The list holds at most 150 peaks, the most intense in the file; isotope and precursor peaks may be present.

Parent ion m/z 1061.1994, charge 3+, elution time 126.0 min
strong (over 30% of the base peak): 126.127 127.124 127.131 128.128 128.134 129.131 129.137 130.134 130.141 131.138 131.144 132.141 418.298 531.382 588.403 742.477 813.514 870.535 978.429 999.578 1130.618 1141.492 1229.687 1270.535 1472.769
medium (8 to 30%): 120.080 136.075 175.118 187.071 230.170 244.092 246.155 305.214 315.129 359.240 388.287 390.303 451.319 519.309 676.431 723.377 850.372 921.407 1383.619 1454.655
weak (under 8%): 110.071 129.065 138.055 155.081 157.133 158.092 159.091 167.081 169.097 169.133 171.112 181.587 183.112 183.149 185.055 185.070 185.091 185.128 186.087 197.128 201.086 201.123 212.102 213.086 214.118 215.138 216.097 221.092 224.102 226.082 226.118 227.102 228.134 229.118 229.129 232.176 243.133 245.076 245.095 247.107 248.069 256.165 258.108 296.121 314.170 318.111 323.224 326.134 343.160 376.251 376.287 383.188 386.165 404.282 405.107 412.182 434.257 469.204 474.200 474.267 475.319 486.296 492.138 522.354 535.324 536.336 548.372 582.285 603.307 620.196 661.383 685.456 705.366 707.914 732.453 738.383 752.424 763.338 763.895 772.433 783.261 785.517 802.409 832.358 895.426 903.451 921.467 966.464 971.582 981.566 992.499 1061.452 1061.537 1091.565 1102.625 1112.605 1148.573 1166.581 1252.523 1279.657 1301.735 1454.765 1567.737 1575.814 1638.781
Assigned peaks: 175.118 is y1 | 246.155 is y2 | 359.240 is y3 | 474.267 is y4 | 603.307 is y5 | 763.338 is y6 | 850.372 is y7 | 921.407 is y8 | 978.429 is y9 | 1141.492 is y10 | 1270.535 is y11 | 1383.619 is y12 | 1454.655 is y13 | 1567.737 is y14 | 1638.781 is y15 | 418.298 is b1 | 531.382 is b2 | 588.403 is b3 | 685.456 is b4 | 742.477 is b5 | 813.514 is b6 | 870.535 is b7 | 999.578 is b8 | 1130.618 is b9 | 1229.687 is b10 | 1472.769 is b12 | 158.092 is y1-NH3 | 229.129 is y2-NH3 | 832.358 is y7-H2O | 1252.523 is y11-H2O | 981.566 is b8-H2O | 1112.605 is b9-H2O | 1454.765 is b12-H2O | 390.303 is a1 | 785.517 is a6 | 971.582 is a8 | 1102.625 is a9 | 129.065 is internal-GA | 155.081 is internal-GP | 157.133 is internal-AL-CO | 171.112 is internal-LG | 185.128 is internal-AL | 186.087 is internal-GAG | 187.071 is internal-GE | 201.086 is internal-EA | 201.123 is internal-DI-CO | 212.102 is internal-GPG | 214.118 is internal-VN | 215.138 is internal-LE-CO | 216.097 is internal-GAS | 221.092 is internal-YG | 226.082 is internal-NE-H2O | 226.118 is internal-PGA | 229.118 is internal-DI | 243.133 is internal-LE | 244.092 is internal-NE | 245.076 is internal-ED | 248.069 is internal-SC(cam) | 256.165 is internal-AAL | 258.108 is internal-AGE | 314.170 is internal-ALE | 315.129 is internal-NEA | 318.111 is internal-GEM | 343.160 is internal-VNE | 386.165 is internal-NEAA | 405.107 is internal-C(cam)ED | 412.182 is internal-PGAGE | 474.200 is internal-EMVN | 492.138 is internal-SC(cam)ED | 136.075 is immonium Y | 305.214 is cleaved tag | 126.127 is tag reporter | 127.124 is tag reporter | 127.131 is tag reporter | 128.128 is tag reporter | 128.134 is tag reporter | 129.131 is tag reporter | 129.137 is tag reporter | 130.134 is tag reporter | 130.141 is tag reporter | 131.138 is tag reporter | 131.144 is tag reporter | 132.141 is tag reporter | 245.095 is internal-NE 13C
ID: (tmtpro)-ILGPGAGEMVNEAALALEYGASC(cam)EDIAR
Est. probability: 99%
Molecular formula: C130[13C]7H222N34[15N]2O46S2
Calculated mass: 3180.5756 Da
Intensity explained: 82%
Protein: Dihydrolipoyl dehydrogenase, mitochondrial (Dld, O08749)
Residues: 455-482
Protein's organism: Mus musculus
Observed mass: 3180.576 Da
Cleavage: one end was not made by the enzyme
Stretches of unproven order: N11-E12

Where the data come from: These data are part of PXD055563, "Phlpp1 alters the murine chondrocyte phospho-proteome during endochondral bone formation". Source organism: Mus musculus. Sample details: material: chondrocytes; extract: total protein (unenriched); fraction: 01. The digest was prepared with trypsin. Instrument of acquisition: Orbitrap Fusion Lumos.